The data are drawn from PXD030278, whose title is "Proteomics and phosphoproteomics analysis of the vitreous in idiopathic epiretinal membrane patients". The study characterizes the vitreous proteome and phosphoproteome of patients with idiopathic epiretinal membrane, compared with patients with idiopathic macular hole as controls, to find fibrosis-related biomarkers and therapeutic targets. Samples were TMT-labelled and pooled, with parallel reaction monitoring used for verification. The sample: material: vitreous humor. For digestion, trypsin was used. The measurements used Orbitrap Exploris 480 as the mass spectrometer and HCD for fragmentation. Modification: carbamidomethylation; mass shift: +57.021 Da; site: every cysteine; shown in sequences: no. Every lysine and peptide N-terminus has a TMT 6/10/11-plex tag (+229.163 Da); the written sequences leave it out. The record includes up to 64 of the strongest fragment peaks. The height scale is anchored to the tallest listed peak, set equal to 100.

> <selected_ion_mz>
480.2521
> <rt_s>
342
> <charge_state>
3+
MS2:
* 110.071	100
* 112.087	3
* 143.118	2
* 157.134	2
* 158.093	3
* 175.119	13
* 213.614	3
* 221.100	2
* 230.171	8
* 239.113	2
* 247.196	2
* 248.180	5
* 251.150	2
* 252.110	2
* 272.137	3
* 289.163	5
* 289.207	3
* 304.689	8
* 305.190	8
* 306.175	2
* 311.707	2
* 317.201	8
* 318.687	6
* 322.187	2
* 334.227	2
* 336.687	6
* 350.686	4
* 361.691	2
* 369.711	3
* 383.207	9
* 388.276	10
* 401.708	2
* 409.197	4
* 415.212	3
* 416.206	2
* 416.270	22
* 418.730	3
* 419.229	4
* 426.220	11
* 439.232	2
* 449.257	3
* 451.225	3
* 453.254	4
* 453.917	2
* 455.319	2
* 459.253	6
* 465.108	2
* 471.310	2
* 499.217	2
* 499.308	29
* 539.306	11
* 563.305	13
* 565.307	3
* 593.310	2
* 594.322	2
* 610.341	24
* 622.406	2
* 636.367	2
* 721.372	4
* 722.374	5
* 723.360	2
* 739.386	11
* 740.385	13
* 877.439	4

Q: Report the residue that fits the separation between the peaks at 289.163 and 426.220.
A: Difference 137.057, in line with histidine (H) (residue mass 137.059).

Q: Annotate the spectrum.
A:
y1 175.119
y2 289.163
y3 426.220
y3^2 213.614
y4 539.306
y5 610.341
y6 739.386
b1 317.201
b2 416.270
b3 563.305
b4^2 350.686
b5^2 415.212
y1-NH3 158.093
y2-NH3 272.137
y3-NH3 409.197
y5-NH3 593.310
y6-H2O 721.372
b3-CH4SO 499.308
b4-CH4SO 636.367
a1 289.207
a2 388.276
int LH 251.150
int HN 252.110
int ALH 322.187
immonium H 110.071
immonium R-NH3 112.087
intact tag 230.171

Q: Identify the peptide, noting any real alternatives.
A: SVM(ox)HEALHNR
How sure: near certain
Runners-up: none

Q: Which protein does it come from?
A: Immunoglobulin heavy constant gamma 3 (IGHG3, P01860), residues 356 to 365.

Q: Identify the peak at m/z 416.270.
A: For m/z 416.270, the assignment is b2: the first 2 residues (SV), charge 1+.

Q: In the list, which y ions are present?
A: y1, y2, y3, y4, y5 and y6.